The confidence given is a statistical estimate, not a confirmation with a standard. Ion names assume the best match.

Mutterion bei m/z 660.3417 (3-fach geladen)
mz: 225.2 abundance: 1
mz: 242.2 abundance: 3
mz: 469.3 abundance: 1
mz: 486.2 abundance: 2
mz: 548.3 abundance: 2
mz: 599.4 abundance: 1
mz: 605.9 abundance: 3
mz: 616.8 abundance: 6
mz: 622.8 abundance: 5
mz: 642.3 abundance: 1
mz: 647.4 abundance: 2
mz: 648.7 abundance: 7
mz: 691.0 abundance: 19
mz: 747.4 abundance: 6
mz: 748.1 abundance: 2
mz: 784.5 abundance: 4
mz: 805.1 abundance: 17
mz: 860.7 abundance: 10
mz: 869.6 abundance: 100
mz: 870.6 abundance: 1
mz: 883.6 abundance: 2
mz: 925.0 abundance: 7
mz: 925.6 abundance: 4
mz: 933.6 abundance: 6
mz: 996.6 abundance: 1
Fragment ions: 242.2 (b2); 486.2 (b4); 548.3 (y9^2+); 599.4 (b5); 605.9 (y10^2+); 622.8 (y16^3+); 647.4 (y5); 691.0 (y12^2+); 747.4 (y13^2+); 784.5 (y6); 805.1 (y14^2+); 860.7 (y15-H2O^2+); 869.6 (y15^2+); 933.6 (y16^2+); 996.6 (y8)
Rank 1: IQEDIGLDVLVHGEFER(+10.01)
Probability correct: 99%
Close rivals: none
PTMs: a heavy SILAC label on R17 | Calculated mass: 1978.0035 Da | Bond coverage: 10 of 16 | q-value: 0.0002 | Source protein: 5-methyltetrahydropteroyltriglutamate--homocysteine methyltransferase (metE, A6QE38) | Order not fixed by the main ion series: G6-L7, L10-V11, G13-R17

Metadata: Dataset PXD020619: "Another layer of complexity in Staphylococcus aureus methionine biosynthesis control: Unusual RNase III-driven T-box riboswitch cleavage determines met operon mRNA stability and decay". Source species: Staphylococcus aureus subsp. aureus str. Newman. The sample: strain: Newman; material: cells; medium: chemically defined medium without methionine; treatment: methionine addition after methionine deprivation; dose: 10 mM methionine. Digestion: trypsin. The fragment scans are low resolution (about ±0.5 m/z).